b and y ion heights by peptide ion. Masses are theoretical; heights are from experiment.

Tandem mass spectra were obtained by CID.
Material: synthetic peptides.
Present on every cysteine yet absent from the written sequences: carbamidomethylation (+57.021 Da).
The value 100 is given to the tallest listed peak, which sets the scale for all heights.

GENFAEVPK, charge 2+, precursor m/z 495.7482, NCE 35
147.11  2 = y1+
187.07  28 = b2+
244.17  85 = y2+
301.11  13 = b3+
343.23  39 = y3+
402.72  70 = y7++
448.18  38 = b4+
467.24  3 = y8++
472.28  25 = y4+
519.22  13 = b5+
543.31  81 = y5+
648.26  26 = b6+
690.38  42 = y6+
747.33  86 = b7+
804.43  100 = y7+
844.38  6 = b8+

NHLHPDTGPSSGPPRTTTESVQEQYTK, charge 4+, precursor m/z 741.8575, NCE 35
248.16  3 = y2+
251.63  3 = b4++
252.11  14 = b2+
272.46  2 = b7+++
352.83  3 = b10+++
357.67  17 = b6++
365.19  15 = b3+
381.84  2 = b11+++
398.70  7 = y6++
400.85  2 = b12+++
408.19  4 = b7++
411.22  9 = y3+
433.20  1 = b13+++
436.70  15 = b8++
448.23  7 = y7++
465.55  2 = b14+++
485.23  23 = b9++
491.75  3 = y8++
502.25  47 = b4+
517.59  3 = b15+++
524.26  2 = y13+++
528.75  22 = b10++
539.28  14 = y4+
551.27  4 = b16+++
556.27  6 = y9++
572.26  16 = b11++
584.95  7 = b17+++
588.96  12 = y15+++
599.30  3 = b5+
600.77  23 = b12++
606.79  9 = y10++
607.97  4 = y16+++
618.63  8 = b18+++
636.98  7 = y17+++
649.30  9 = b13++
657.31  12 = y11++
661.65  20 = b19+++
665.99  10 = y18+++
668.33  36 = y5+
690.66  28 = b20+++
697.83  14 = b14++
698.34  71 = y19+++
707.84  11 = y12++
714.33  26 = b6+
717.35  39 = y20+++
723.68  44 = b21+++
751.03  3 = y21+++
766.37  10 = b22+++
775.88  3 = b15++
785.89  4 = y13++
789.38  3 = y22+++
796.38  66 = y6+
809.38  20 = b23+++
815.38  39 = b7+
821.73  100 = y23+++
826.40  3 = b16++
834.42  7 = y14++
852.07  3 = b24+++
867.41  15 = y24+++
872.40  34 = b8+
876.92  4 = b17++
882.94  96 = y15++
895.45  16 = y7+
905.11  30 = y25+++
906.42  12 = b25+++
911.45  99 = y16++
927.45  10 = b18++
940.11  13 = b26+++
950.79  8 = y26+++
954.97  83 = y17++
969.45  6 = b9+
982.48  21 = y8+
991.97  32 = b19++
998.48  51 = y18++
1035.49  25 = b20++
1047.01  52 = y19++
1056.49  3 = b10+
1075.52  31 = y20++
1085.02  21 = b21++
1111.53  5 = y9+
1126.05  17 = y21++
1143.52  1 = b11+
1149.05  7 = b22++
1183.56  4 = y22++
1200.54  4 = b12+
1212.57  3 = y10+
1213.57  7 = b23++
1232.09  14 = y23++
1277.60  3 = b24++
1313.62  1 = y11+

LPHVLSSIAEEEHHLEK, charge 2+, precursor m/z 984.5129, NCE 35
389.24  2 = y3+
447.27  4 = b4+
526.30  5 = y4+
560.36  5 = b5+
647.39  2 = b6+
663.36  10 = y5+
734.42  3 = b7+
761.38  3 = y13++
790.40  5 = b14++
792.40  7 = y6+
810.92  4 = y14++
846.94  9 = b15++
847.50  6 = b8+
879.44  100 = y15++
911.46  23 = b16++
918.54  7 = b9+
921.44  9 = y7+
927.97  11 = y16++
1047.58  6 = b10+
1050.49  9 = y8+
1121.52  22 = y9+
1176.63  5 = b11+
1234.61  7 = y10+
1305.67  7 = b12+
1321.64  12 = y11+
1408.67  21 = y12+
1442.73  9 = b13+
1521.75  25 = y13+
1579.79  4 = b14+
1620.82  5 = y14+
1692.87  2 = b15+
1757.88  3 = y15+

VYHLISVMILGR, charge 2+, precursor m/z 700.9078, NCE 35
232.14  4 = y2+
263.14  3 = b2+
345.22  7 = y3+
357.20  2 = b6++
400.20  32 = b3+
444.77  1 = y8++
458.31  14 = y4+
472.26  5 = b8++
501.31  4 = y9++
513.28  28 = b4+
528.80  5 = b9++
569.84  100 = y10++
585.34  7 = b10++
589.35  19 = y5+
613.85  6 = b11++
626.37  39 = b5+
651.37  12 = y11++
688.42  17 = y6+
713.40  6 = b6+
775.45  64 = y7+
812.47  7 = b7+
888.53  60 = y8+
943.51  10 = b8+
1001.62  33 = y9+
1056.59  7 = b9+
1138.68  7 = y10+
1169.68  7 = b10+
1226.70  5 = b11+

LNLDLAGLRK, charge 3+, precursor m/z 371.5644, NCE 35
228.13  15 = b2+
272.68  3 = y5++
329.22  14 = y6++
341.22  3 = b3+
386.74  12 = y7++
443.28  100 = y8++
473.32  3 = y4+
483.79  4 = b9++
500.30  69 = y9++
544.36  1 = y5+
569.33  1 = b5+